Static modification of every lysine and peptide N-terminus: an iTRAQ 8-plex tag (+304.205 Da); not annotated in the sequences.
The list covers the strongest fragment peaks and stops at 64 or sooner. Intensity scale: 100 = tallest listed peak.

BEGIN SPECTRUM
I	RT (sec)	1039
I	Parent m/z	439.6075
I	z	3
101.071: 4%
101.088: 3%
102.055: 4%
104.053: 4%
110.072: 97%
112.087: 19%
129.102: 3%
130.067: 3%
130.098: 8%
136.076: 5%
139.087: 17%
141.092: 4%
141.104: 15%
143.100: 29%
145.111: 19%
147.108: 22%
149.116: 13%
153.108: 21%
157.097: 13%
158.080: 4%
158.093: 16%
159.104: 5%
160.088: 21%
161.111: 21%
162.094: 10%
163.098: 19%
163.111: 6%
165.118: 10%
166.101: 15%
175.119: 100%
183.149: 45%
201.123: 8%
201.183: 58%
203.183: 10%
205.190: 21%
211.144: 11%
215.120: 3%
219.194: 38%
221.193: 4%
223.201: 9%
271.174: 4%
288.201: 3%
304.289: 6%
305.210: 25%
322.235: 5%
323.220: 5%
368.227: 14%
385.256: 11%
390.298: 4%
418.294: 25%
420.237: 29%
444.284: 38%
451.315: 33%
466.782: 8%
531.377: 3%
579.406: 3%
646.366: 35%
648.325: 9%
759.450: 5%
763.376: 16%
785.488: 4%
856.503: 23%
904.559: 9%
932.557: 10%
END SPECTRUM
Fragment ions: y1 175.119, y2 288.201, y3 385.256, y6 646.366, y7 759.450, y8 856.503, b5 785.488, b6 932.557, b6(2+) 466.782, y1-17 158.093, y2-17 271.174, y3-17 368.227, y8-17(2+) 420.237, a6 904.559, immonium R-17 112.087, whole tag 305.210
Peptide: RPIGGFPIR (0.99)
PTMs: only the fixed ones
Formula: C54[13C]7H101N18[15N]O13
Bond coverage: 7 of 8
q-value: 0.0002
Protein: Heterogeneous nuclear ribonucleoprotein K (A0A3Q1ENS1)
Measured neutral mass: 1315.801 Da
Order not shown by the fragments: none

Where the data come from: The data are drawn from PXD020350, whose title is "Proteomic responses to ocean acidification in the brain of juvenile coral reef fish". The sample originates from Acanthochromis polyacanthus. Sample details: material: whole brain; time: juvenile, 5 weeks old; extract: protein, tryptic peptides, SCX fractionated; mixed channels: control and elevated CO2 (short-term, long-term, inter-generational) for sensitive and tolerant parental phenotypes. Enzyme used for proteolysis: trypsin. Note that the instrument was Q Exactive HF.